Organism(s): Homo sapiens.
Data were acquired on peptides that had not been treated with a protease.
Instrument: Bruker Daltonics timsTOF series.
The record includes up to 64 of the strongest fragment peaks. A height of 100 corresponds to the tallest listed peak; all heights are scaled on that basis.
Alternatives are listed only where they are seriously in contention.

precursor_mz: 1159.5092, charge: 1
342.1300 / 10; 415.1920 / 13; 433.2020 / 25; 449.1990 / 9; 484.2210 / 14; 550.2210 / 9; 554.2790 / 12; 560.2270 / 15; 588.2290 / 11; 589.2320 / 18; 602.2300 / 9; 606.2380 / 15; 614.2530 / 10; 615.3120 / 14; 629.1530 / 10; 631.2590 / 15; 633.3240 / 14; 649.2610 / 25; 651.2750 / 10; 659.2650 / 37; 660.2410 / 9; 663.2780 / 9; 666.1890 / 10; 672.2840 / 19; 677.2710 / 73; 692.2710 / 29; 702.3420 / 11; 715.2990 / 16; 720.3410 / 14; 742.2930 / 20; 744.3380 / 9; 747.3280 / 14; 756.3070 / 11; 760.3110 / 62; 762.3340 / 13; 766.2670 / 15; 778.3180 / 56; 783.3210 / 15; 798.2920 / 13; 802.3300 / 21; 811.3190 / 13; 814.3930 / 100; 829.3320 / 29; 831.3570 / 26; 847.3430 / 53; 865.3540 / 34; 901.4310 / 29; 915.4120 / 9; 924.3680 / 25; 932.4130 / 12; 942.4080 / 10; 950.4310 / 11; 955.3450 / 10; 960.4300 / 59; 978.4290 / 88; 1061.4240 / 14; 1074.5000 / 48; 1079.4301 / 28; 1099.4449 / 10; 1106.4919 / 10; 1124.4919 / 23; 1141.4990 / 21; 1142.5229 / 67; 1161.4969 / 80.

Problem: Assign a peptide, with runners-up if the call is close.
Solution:
1. EESPYATSLY (firm)

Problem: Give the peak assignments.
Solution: {"y5": 554.2790, "y7": 814.3930, "y8": 901.4310, "b5": 606.2380, "b6": 677.2710, "b7": 778.3180, "b8": 865.3540, "b9": 978.4290, "b5-18": 588.2290, "b6-18": 659.2650, "b7-18": 760.3110, "b8-18": 847.3430, "b9-18": 960.4300, "a9": 950.4310, "precursor-18": 1141.4990, "internal PYAT": 433.2020, "internal PYATSL": 633.3240}

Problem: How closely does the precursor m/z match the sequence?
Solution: Taking 1159.5154 as the calculated m/z, the error equals -5.3 ppm.

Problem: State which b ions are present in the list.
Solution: b5, b6, b7, b8 and b9.

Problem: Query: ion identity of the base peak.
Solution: m/z 814.3930: y7, the last 7 residues (PYATSLY), charge 1+.